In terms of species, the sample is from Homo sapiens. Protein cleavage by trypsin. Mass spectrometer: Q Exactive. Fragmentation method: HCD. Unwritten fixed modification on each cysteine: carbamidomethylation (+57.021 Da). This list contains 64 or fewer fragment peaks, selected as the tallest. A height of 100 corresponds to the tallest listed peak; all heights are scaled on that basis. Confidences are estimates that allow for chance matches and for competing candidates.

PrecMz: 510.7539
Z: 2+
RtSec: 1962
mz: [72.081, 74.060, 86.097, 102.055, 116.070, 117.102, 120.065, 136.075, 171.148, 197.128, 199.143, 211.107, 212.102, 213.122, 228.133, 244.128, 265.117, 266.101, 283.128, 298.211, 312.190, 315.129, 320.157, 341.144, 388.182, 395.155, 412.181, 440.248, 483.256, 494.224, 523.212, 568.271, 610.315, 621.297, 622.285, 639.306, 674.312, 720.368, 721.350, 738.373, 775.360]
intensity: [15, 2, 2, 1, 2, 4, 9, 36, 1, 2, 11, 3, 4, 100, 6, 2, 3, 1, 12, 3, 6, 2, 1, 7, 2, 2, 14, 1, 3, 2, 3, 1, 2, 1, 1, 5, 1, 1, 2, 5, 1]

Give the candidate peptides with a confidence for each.
1. VQPNEAVYT - 99%

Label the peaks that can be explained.
72.081: imm(V)
74.060: imm(T)
102.055: y1-H2O
120.065: y1
136.075: imm(Y)
211.107: b2-NH3
228.133: b2
265.117: y2-H2O
283.128: y2
315.129: int. NEA
341.144: int. PNE
412.181: int. PNEA
568.271: b5
621.297: b6-H2O
622.285: b6-NH3
639.306: b6
674.312: int. PNEAVY
720.368: b7-H2O
721.350: b7-NH3
738.373: b7
775.360: y7-H2O

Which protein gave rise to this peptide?
Glucose-6-phosphate 1-dehydrogenase (G6PD, P11413), residues 394 to 402.

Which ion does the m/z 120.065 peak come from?
Ion: y1. m/z: 120.065. Corresponds to the last residue (T), charge 1+.

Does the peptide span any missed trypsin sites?
The peptide contains none.

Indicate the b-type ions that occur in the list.
b2, b5, b6 and b7.